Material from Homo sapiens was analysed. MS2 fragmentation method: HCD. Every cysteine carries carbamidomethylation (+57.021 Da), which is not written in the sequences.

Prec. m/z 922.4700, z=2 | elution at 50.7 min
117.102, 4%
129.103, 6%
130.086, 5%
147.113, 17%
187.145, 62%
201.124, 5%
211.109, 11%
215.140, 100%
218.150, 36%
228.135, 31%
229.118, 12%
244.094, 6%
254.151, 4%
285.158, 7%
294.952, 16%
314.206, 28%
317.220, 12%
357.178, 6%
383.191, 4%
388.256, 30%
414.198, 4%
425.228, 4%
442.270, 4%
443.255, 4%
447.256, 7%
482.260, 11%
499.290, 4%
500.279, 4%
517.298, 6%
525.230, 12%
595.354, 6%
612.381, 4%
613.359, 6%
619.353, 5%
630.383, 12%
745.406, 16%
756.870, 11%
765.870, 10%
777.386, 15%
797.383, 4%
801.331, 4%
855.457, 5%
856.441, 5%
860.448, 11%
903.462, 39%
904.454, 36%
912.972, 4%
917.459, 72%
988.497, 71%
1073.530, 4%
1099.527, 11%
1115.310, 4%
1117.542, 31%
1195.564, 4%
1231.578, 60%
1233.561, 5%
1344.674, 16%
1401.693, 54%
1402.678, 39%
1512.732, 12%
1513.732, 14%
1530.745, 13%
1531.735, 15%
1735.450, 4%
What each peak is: 215.140 b2; 917.459 y9; 988.497 y10; 187.145 a2; 1231.578 y12; 1401.693 y14; 218.150 y2; 1117.542 y11; 228.135 int(LN); 388.256 y4; 314.206 b3; 147.113 y1; 1344.674 y13; 745.406 y7; 1531.735 y15 isotope; 1513.732 y15-H2O isotope; 1530.745 y15; 1512.732 y15-H2O; 317.220 y3; 630.383 y6; 229.118 int(VQ(+0.98)); 1099.527 b11; 756.870 y15-H2O 2+; 482.260 b5-H2O; 860.448 y8; 765.870 y15 2+; 285.158 int(GLN); 129.103 y1-H2O; 244.094 int(NE); 613.359 b6; 595.354 b6-H2O; 357.178 int(LNE); 517.298 y5; 130.086 y1-NH3; 856.441 b8; 201.124 y2-NH3; 612.381 y6-H2O; 414.198 int(Q(+0.98)GLN); 443.255 b4; 499.290 y5-H2O; 500.279 b5
Leading candidate: TLVQ(+0.98)GLNEAGDDLEAVAK
Confidence: 99%
Other candidates: n/a
PTMs: deamidation on Q4
Calculated monoisotopic mass: 1842.9211 Da
Share of listed intensity explained: 78%
Backbone bonds with an ion: 16 of 17
Species: Homo sapiens
Residues whose order the peaks leave open: T1-L2